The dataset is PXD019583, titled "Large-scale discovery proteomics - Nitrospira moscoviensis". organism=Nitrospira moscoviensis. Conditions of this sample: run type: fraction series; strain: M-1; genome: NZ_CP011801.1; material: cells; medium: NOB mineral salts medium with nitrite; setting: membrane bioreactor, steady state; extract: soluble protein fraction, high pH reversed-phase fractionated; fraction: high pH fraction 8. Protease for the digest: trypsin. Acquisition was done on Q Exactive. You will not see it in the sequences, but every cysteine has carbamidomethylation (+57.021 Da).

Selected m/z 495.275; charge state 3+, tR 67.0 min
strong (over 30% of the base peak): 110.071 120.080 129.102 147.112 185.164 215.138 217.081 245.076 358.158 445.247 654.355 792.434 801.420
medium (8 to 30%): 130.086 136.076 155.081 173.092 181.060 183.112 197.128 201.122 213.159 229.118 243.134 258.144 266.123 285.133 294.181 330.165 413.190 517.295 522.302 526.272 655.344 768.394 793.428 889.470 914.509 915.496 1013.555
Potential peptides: {"IDEIVIFHQLEK": 0.99}
Cleavages seen: 7 of 11
Measured neutral mass: 1482.803 Da
Labelled peaks:
Imm-H	110.071
Imm-F	120.080
y1-H2O	129.102
y1-NH3	130.086
y1	147.112
int(IV-CO)	185.164
a2	201.122
int(IV)	213.159
int(EI-CO)	215.138
int(DE-CO)	217.081
b2	229.118
int(EI)	243.134
int(DE)	245.076
y2-H2O	258.144
int(HQ)	266.123
int(FH)	285.133
a3	330.165
b3	358.158
int(FHQ)	413.190
y4	517.295
int(IFHQ)	526.272
y5	654.355
y6	801.420
y7	914.509